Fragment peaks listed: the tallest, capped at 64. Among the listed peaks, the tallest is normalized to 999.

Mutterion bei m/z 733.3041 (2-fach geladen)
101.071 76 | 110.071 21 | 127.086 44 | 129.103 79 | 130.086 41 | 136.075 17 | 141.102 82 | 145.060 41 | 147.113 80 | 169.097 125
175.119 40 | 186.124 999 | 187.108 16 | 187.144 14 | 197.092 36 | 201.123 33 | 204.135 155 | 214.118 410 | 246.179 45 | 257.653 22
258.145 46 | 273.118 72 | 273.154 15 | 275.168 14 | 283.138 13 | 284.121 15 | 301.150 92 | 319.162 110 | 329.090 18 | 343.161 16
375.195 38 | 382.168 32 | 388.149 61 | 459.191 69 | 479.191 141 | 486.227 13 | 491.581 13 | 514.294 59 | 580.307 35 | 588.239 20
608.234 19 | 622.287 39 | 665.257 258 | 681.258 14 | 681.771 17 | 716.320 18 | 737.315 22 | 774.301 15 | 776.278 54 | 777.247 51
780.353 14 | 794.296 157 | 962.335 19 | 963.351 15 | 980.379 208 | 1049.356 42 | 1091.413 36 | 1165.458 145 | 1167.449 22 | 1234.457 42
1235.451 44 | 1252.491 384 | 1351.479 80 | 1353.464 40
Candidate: NVSGQWEGEC[+57.0215]N[+0.9840]GK
Certainty: 99%
Could also be: n/a
Molecular formula: C59H88N18O24S
Calculated monoisotopic mass: 1464.5940 Da
Organism: Homo sapiens
Precursor neutral mass: 1464.594 Da
Order not fixed by the main ion series: N1-V2, G4-Q5
Peak assignments: 101.071 = imm. Q; 129.103 = y1-H2O+; 130.086 = y1-NH3+; 145.060 = int SG; 147.113 = y1+; 186.124 = a2+; 187.108 = y2-NH3+; 197.092 = b2-NH3+; 204.135 = y2+; 214.118 = b2+; 273.118 = int SGQ; 273.154 = a3+; 283.138 = b3-H2O+; 284.121 = b3-NH3+; 301.150 = b3+; 319.162 = y3+; 479.191 = y4+; 486.227 = b5+; 608.234 = y5+; 665.257 = y6+; 776.278 = y7-H2O+; 794.296 = y7+; 963.351 = y8-NH3+; 980.379 = y8+; 1091.413 = y9-NH3+; 1165.458 = y10+; 1235.451 = y11-NH3+; 1252.491 = y11+

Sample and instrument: The sample material stems from Homo sapiens. Sample conditions: run type: fraction series; strain: Hep3B; material: cells; health: hepatocellular carcinoma; method: Q Exactive, data-dependent LC-MS/MS; fraction: fraction 15. Fragmentation was carried out by HCD.